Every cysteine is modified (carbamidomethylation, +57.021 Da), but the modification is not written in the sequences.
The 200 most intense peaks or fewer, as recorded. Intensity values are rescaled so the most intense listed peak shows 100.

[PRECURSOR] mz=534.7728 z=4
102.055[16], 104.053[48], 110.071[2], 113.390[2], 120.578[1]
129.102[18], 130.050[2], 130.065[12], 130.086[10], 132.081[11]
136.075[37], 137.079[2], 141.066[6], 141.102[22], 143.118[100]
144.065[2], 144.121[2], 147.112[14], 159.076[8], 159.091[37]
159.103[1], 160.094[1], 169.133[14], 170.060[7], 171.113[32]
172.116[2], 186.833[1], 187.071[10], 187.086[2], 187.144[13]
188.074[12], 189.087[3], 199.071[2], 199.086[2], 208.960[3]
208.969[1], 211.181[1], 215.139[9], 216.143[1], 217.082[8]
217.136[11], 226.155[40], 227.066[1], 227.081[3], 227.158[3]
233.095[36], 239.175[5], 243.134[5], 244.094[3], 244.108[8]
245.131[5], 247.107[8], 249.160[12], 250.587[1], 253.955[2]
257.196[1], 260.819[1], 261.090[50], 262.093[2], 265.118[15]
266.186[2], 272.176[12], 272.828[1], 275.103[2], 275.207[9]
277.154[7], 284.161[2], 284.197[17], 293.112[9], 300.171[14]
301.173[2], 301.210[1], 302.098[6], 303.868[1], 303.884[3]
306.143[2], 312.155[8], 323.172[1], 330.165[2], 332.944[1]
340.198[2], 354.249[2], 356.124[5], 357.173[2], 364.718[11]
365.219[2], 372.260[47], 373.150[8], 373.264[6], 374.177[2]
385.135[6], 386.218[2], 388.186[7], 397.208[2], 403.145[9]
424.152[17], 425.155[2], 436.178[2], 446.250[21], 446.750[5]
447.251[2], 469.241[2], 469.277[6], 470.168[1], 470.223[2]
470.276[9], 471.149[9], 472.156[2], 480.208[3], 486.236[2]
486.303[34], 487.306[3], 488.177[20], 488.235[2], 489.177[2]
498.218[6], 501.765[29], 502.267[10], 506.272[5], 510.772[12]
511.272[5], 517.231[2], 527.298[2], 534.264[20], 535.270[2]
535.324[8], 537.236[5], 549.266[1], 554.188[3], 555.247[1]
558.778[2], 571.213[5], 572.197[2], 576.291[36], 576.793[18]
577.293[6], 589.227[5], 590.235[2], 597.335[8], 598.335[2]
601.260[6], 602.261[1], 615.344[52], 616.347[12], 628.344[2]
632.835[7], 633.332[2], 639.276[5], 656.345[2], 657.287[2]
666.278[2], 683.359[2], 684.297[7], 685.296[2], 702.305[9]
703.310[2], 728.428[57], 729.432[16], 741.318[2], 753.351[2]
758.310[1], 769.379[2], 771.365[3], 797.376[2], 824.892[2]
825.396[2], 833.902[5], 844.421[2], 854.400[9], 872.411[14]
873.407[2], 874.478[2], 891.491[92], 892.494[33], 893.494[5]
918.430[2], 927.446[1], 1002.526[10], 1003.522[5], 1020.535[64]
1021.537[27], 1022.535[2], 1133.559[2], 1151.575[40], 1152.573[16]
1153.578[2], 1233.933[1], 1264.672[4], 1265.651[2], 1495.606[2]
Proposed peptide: GIIWGEDTLMEYLENPKK
Conf.: 0.99
Competing matches: -
Modified residues: none; Molecular formula: C97H150N22O30S; Calculated mass: 2135.0609 Da; Mass error: +0.6 ppm; Cleavages seen: 16 of 17; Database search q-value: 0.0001; Protein: Cytochrome c (CYCS, P99999); Residues: 57-74; Observed mass: 2135.062 Da; Order not shown by the fragments: G1-I2
Peaks accounted for: 102.055 E immonium | 104.053 M immonium | 129.102 y1-H2O | 130.086 y1-NH3 | 136.075 Y immonium | 137.079 Y immonium isotope | 143.118 a2 | 144.121 a2 isotope | 147.112 y1 | 159.076 internal GE-CO | 159.091 W immonium | 160.094 W immonium isotope | 171.113 b2 | 172.116 b2 isotope | 187.071 internal GE | 187.144 internal TL-CO | 189.087 internal DT-CO | 199.071 internal DT-H2O | 215.139 internal TL | 216.143 internal TL isotope | 217.082 internal DT | 217.136 internal LM-CO | 226.155 internal PK | 227.158 internal PK isotope | 233.095 internal ME-CO | 243.134 internal LE | 244.094 internal EN | 244.108 internal WG | 245.131 internal LM | 249.160 internal YL-CO | 257.196 y2-H2O | 261.090 internal ME | 262.093 internal ME isotope | 265.118 internal EY-CO | 266.186 b3-H2O | 272.176 internal IW-CO | 275.103 internal EY-H2O | 275.207 y2 | 277.154 internal YL | 284.197 b3 | 293.112 internal EY | 300.171 internal IW | 301.173 internal IW isotope | 302.098 internal GED | 312.155 internal DTL-H2O | 330.165 internal DTL | 340.198 internal NPK | 354.249 y3-H2O | 357.173 internal LEN | 364.718 y6++ | 365.219 y6++ isotope | 372.260 y3 | 373.150 internal WGE | 373.264 y3 isotope | 374.177 internal LME | 403.145 internal GEDT | 424.152 internal MEY | 425.155 internal MEY isotope | 446.250 y7++ | 446.750 y7++ isotope | 447.251 y7++ 2nd isotope | 469.241 internal ENPK | 469.277 y4-NH3 | 470.276 b4 | 486.236 internal IWGE | 486.303 y4 | 487.306 y4 isotope | 488.177 internal WGED | 489.177 internal WGED isotope | 501.765 y8-H2O++ | 502.267 y8-H2O++ isotope | 510.772 y8++ | 511.272 y8++ isotope | 527.298 b5 | 537.236 internal LMEY | 576.291 y9++ | 576.793 y9++ isotope | 577.293 y9++ 2nd isotope | 597.335 y5-H2O | 598.335 y5-H2O isotope | 615.344 y5 | 616.347 y5 isotope | 628.344 a6 | 632.835 y10++ | 633.332 y10++ isotope | 656.345 b6 | 683.359 y11++ | 728.428 y6 | 729.432 y6 isotope | 753.351 b7-H2O | 771.365 b7 | 824.892 y14-H2O++ | 825.396 y14-H2O++ isotope | 833.902 y14++ | 844.421 a8 | 854.400 b8-H2O | 872.411 b8 | 873.407 b8 isotope | 891.491 y7 | 892.494 y7 isotope | 893.494 y7 2nd isotope | 918.430 y15-NH3++ | 1002.526 y8-H2O | 1003.522 y8-H2O isotope | 1020.535 y8 | 1021.537 y8 isotope | 1022.535 y8 2nd isotope | 1133.559 y9-H2O | 1151.575 y9 | 1152.573 y9 isotope | 1153.578 y9 2nd isotope

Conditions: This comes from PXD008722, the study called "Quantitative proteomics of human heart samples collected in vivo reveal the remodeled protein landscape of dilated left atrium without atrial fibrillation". Source species: Homo sapiens. Experimental condition: material: right atrium biopsy; clinical group: mitral valve regurgitation; fraction: 4. Protease used: trypsin. Spectra were recorded on Q Exactive using HCD fragmentation.